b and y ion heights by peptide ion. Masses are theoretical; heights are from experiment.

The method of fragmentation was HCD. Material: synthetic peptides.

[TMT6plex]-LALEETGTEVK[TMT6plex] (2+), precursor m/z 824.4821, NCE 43
[343.254,97] [b1], [376.276,69] [y1], [414.291,100] [b2], [475.344,39] [y2],
[527.375,42] [b3], [604.387,13] [y3], [656.418,40] [b4], [705.434,7] [y4],
[762.456,17] [y5], [785.461,24] [b5], [863.504,17] [y6], [886.508,8] [b6],
[943.530,7] [b7], [992.546,8] [y7], [1044.578,7] [b8], [1121.589,7] [y8],
[1173.620,8] [b9], [1234.673,5] [y9], [1272.688,3] [b10], [1305.710,7] [y10]

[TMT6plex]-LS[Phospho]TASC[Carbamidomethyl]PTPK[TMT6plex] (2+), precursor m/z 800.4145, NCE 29
[343.254,9] [b1], [376.276,6] [y1], [473.328,100] [y2], [510.253,2] [b2],
[671.429,13] [y4], [682.337,2] [b4], [831.460,8] [y5], [918.492,5] [y6],
[989.529,3] [y7], [1090.576,4] [y8]

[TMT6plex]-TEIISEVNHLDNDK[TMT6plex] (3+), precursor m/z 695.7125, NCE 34
[331.218,4] [b1], [376.276,33] [y1], [460.260,11] [b2], [485.761,32] [y6++],
[491.303,10] [y2], [542.783,14] [y7++], [573.345,17] [b3], [592.317,9] [y8++],
[605.346,34] [y3], [626.840,43] [b9++], [683.382,19] [b10++], [686.429,24] [b4],
[700.354,2] [y10++], [720.373,100] [y4], [740.896,18] [b11++], [773.461,11] [b5],
[797.917,3] [b12++], [833.457,52] [y5], [855.431,10] [b13++], [877.960,3] [y13++],
[902.503,37] [b6], [970.516,8] [y6], [1001.572,26] [b7], [1084.558,6] [y7],
[1115.615,53] [b8]

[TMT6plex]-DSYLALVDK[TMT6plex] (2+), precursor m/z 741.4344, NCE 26
[345.197,20] [b1], [376.276,100] [y1], [432.229,8] [b2], [491.303,28] [y2],
[590.371,21] [y3], [595.292,16] [b3], [703.455,24] [y4], [708.377,25] [b4],
[774.492,28] [y5], [779.414,28] [b5], [887.576,13] [y6], [892.498,23] [b6],
[991.566,18] [b7], [1050.640,6] [y7], [1106.593,60] [b8], [1137.672,17] [y8]

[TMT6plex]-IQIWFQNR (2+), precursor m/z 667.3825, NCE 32
[175.119,57] [y1], [289.162,10] [y2], [343.254,81] [b1], [471.313,67] [b2],
[564.289,16] [y4], [584.397,65] [b3], [750.368,50] [y5], [770.476,54] [b4],
[863.452,33] [y6], [917.545,31] [b5], [991.511,100] [y7], [1045.603,28] [b6],
[1159.646,33] [b7]

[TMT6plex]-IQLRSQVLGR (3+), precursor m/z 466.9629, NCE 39
[175.119,87] [y1], [232.140,34] [y2], [330.195,1] [y6++], [343.254,58] [b1],
[345.224,62] [y3], [370.753,29] [b4++], [408.246,6] [y7++], [414.269,13] [b5++],
[444.293,55] [y4], [464.788,24] [y8++], [471.313,100] [b2], [478.298,86] [b6++],
[527.832,44] [b7++], [528.817,36] [y9++], [572.352,19] [y5], [584.397,39] [b3],
[612.885,29] [b9++], [659.383,54] [y6], [827.530,2] [b5], [955.589,2] [b6],
[1054.657,1] [b7]

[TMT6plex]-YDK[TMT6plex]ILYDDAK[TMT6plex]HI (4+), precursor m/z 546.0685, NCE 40
[132.102,14] [y1], [269.161,41] [y2], [313.713,7] [y3++], [349.232,10] [y4++],
[393.234,4] [b1], [406.745,12] [y5++], [433.263,37] [b3++], [464.258,2] [y6++],
[489.805,57] [b4++], [508.260,21] [b2], [546.347,100] [b5++], [626.419,7] [y3],
[627.879,7] [b6++], [638.371,90] [b10+++], [684.057,3] [b11+++], [685.392,35] [b7++],
[697.456,4] [y4], [742.906,50] [b8++], [778.424,12] [b9++], [812.483,2] [y5],
[865.518,6] [b3], [927.510,3] [y6], [1090.573,4] [y7]